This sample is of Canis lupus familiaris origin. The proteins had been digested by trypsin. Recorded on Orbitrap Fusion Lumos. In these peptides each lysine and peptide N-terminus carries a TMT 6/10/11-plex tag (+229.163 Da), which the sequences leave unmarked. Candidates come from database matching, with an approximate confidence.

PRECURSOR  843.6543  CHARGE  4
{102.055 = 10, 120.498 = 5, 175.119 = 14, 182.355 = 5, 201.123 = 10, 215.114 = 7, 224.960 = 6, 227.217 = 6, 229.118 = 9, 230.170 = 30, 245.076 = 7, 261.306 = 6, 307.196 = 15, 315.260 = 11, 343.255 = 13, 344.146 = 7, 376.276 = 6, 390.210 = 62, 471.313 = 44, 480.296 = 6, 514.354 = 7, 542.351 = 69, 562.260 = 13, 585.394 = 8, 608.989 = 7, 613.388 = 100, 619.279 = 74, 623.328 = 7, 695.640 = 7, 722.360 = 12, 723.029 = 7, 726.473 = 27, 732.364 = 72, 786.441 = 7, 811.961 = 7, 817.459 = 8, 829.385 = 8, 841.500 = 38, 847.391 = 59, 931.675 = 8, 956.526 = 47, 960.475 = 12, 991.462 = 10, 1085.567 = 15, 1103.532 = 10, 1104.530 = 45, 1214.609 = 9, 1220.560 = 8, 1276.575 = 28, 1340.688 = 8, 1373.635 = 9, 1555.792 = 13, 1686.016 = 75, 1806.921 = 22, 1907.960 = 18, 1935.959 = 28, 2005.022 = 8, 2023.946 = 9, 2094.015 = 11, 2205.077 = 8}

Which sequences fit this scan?
LQAALDDEEAGGRPAM(ox)EPGNGSLDLGGDSAGR
Est. probability: 99%
Other contenders: none

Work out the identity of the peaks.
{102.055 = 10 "imm E", 120.498 = 5 "?", 175.119 = 14 "y1", 182.355 = 5 "?", 201.123 = 10 "internal SL", 215.114 = 7 "y2-NH3", 224.960 = 6 "?", 227.217 = 6 "?", 229.118 = 9 "internal LD", 230.170 = 30 "tag ion", 245.076 = 7 "internal DE", 261.306 = 6 "?", 307.196 = 15 "?", 315.260 = 11 "a1", 343.255 = 13 "b1", 344.146 = 7 "internal LDD", 376.276 = 6 "?", 390.210 = 62 "y4", 471.313 = 44 "b2", 480.296 = 6 "?", 514.354 = 7 "a3", 542.351 = 69 "b3", 562.260 = 13 "y6", 585.394 = 8 "a4", 608.989 = 7 "?", 613.388 = 100 "b4", 619.279 = 74 "y7", 623.328 = 7 "?", 695.640 = 7 "?", 722.360 = 12 "?", 723.029 = 7 "?", 726.473 = 27 "b5", 732.364 = 72 "y8", 786.441 = 7 "?", 811.961 = 7 "?", 817.459 = 8 "?", 829.385 = 8 "y9-H2O", 841.500 = 38 "b6", 847.391 = 59 "y9", 931.675 = 8 "?", 956.526 = 47 "b7", 960.475 = 12 "y10", 991.462 = 10 "?", 1085.567 = 15 "b8", 1103.532 = 10 "?", 1104.530 = 45 "y12", 1214.609 = 9 "b9", 1220.560 = 8 "?", 1276.575 = 28 "?", 1340.688 = 8 "?", 1373.635 = 9 "?", 1555.792 = 13 "b13", 1686.016 = 75 "?", 1806.921 = 22 "b16-CH4SO", 1907.960 = 18 "?", 1935.959 = 28 "b17-CH4SO", 2005.022 = 8 "?", 2023.946 = 9 "?", 2094.015 = 11 "?", 2205.077 = 8 "?"}